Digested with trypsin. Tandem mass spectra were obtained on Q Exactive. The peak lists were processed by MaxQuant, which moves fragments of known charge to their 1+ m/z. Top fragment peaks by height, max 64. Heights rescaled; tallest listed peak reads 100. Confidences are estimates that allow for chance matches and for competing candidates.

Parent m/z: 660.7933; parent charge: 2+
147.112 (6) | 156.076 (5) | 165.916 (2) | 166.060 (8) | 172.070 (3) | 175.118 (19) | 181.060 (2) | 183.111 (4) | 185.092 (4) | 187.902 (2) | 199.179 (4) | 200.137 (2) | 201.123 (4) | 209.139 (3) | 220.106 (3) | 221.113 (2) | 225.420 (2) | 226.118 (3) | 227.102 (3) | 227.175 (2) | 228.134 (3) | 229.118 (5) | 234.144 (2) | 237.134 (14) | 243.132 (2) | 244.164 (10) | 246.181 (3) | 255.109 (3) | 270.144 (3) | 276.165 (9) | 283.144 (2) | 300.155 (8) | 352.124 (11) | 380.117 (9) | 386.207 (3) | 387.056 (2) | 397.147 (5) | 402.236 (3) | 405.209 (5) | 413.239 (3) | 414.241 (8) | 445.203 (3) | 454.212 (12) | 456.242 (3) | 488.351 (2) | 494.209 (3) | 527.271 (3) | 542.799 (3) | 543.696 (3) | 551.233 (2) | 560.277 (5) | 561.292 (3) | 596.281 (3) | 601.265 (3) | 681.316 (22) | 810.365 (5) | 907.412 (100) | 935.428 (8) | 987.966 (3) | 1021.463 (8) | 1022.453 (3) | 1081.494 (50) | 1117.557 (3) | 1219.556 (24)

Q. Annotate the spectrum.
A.
y1: 175.118
y2: 276.165
y3: 405.209
y5: 681.316
y6: 810.365
y7: 907.412
y7++: 454.212
y8: 1021.463
y7-H2O++: 445.203
b5-NH3: 397.147
int. GN: 172.070
int. PE: 227.102

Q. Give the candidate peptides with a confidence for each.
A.
  GAGNNPEFEETR: 0.99

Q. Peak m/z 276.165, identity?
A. At m/z 276.165 the ion is y2, which denotes the last 2 residues (TR), charge 1+.

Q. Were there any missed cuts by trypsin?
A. Zero missed sites.